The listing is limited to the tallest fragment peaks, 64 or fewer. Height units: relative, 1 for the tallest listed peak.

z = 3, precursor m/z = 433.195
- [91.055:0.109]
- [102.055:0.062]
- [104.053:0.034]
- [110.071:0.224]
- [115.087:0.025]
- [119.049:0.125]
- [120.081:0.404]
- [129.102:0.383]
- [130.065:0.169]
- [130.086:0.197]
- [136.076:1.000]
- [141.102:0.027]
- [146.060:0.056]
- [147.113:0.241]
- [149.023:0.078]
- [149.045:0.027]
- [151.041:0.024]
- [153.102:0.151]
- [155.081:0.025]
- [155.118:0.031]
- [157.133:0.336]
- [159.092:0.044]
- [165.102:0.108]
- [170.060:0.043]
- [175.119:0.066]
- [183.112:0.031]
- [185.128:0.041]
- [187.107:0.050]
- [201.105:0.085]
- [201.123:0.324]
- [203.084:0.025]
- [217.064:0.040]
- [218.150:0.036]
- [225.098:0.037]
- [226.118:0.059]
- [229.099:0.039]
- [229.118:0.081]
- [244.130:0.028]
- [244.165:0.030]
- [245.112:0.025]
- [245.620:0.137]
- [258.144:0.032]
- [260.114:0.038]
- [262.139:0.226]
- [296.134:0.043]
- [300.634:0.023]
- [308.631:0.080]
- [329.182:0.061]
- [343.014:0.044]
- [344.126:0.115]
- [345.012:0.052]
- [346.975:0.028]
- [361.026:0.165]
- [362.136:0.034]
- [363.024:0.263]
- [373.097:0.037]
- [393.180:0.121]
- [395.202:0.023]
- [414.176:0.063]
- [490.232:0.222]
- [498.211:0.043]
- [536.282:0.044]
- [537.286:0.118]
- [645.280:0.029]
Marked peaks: {"imm(M)": 104.053, "imm(H)": 110.071, "imm(F)": 120.081, "y1-H2O": 129.102, "y1-NH3": 130.086, "imm(Y)": 136.076, "y1": 147.113, "PM-CO internal": 201.105, "VC internal": 203.084, "SH internal": 225.098, "PM internal": 229.099, "y2-H2O": 244.130, "y2-NH3": 245.112, "y4++": 245.620, "y2": 262.139, "b3": 296.134, "PMD internal": 344.126, "y3": 393.180, "b4": 395.202, "y4": 490.232, "b5": 498.211, "b6": 645.280}
Peptide: ASHVCFYPMDK (0.99)
Modified residues: none
Chemical formula: C58H84N14O16S2
Calculated monoisotopic mass: 1296.5631 Da
Explained intensity: 53%
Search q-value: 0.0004
Protein's organism: Priestia megaterium
Residues the ladder does not order: A1-H3

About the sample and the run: The sample was obtained from Priestia megaterium NBRC 15308 = ATCC 14581. Proteomic analysis of Priestia megaterium cells on a Q Exactive mass spectrometer. Sample details: strain: NBRC 15308 (ATCC 14581). The protease here was trypsin. Data acquired on Q Exactive.